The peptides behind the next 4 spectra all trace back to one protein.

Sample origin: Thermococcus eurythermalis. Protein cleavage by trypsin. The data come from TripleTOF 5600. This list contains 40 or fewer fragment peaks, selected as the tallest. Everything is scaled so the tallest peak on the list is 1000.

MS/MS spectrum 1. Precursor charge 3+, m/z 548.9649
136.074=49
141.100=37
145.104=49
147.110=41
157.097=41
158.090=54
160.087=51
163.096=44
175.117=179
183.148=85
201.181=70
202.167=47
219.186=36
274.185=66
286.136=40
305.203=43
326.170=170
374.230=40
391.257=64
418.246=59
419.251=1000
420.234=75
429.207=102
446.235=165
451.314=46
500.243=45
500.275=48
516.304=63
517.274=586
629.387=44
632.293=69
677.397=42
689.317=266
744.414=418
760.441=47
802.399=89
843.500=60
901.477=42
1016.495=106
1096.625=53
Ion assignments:
175.117 y1
446.235 y4
517.274 y5
632.293 y6
689.317 y7
802.399 y8
901.477 y9
1016.495 y10
419.251 b1
516.304 b2
629.387 b3
744.414 b4
843.500 b5
158.090 y1-NH3
429.207 y4-NH3
500.243 y5-NH3
391.257 a1
286.136 IGD internal
326.170 PID internal
Rank 1: [iTRAQ8plex]-NPIDVIGDAPSSR, 0.99

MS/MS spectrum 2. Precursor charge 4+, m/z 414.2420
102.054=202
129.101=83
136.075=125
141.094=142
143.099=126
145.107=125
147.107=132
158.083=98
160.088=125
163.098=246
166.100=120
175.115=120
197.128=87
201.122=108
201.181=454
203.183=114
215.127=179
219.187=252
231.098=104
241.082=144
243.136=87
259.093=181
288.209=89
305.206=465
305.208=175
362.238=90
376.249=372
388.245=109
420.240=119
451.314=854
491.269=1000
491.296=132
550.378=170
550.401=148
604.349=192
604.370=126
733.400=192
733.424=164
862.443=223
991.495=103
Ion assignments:
451.314 y1
550.378 y2
376.249 b1
491.269 b2
604.370 b3
733.400 b4
862.443 b5
991.495 b6
388.245 y4-NH3++
102.054 imm(E)
Rank 1: [iTRAQ8plex]-ADLEEEIVK[iTRAQ8plex], 0.99

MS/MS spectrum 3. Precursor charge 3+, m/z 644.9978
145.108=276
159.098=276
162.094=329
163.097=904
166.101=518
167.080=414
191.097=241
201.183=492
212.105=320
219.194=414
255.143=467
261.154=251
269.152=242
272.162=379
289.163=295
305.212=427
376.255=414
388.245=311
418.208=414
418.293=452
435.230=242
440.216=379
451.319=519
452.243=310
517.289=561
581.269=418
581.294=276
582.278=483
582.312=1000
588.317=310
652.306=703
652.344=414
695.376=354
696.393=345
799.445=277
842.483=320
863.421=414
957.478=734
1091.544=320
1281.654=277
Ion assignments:
435.230 y3
582.312 y4
695.376 y5
957.478 y7
1281.654 y10
452.243 b1
581.294 b2
863.421 b5
1091.544 b7
255.143 y2-NH3
418.208 y3-NH3
517.289 b2-CH4SO
305.212 cleaved tag
Rank 1: [iTRAQ8plex]-M[Oxidation]EAPNLDFLFYPR, 0.99

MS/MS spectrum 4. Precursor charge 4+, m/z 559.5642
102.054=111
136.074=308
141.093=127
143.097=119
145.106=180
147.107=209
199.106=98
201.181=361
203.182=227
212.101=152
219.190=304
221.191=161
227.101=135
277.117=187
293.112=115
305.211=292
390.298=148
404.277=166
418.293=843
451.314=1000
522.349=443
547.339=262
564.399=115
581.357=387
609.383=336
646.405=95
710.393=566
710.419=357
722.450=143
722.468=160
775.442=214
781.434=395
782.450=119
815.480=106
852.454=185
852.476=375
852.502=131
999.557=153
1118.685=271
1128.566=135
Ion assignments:
451.314 y1
522.349 y2
609.383 y3
722.468 y4
418.293 b1
581.357 b2
710.393 b3
781.434 b4
852.476 b5
1128.566 b7
390.298 a1
277.117 FE internal
293.112 YE internal
102.054 imm(E)
136.074 imm(Y)
305.211 cleaved tag
Rank 1: [iTRAQ8plex]-IYEAAFEQTGVLSAK[iTRAQ8plex], 0.99

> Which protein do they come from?
acetate--CoA ligase (ADP-forming) (TEU_02440, A0A097QS35).

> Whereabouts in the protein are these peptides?
MEAPNLDFLFYPR (1-13), ADLEEEIVK (113-121), IYEAAFEQTGVLSAK (271-285), NPIDVIGDAPSSR (360-372).

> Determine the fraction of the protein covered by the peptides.
50 of 469 residues; coverage 11%.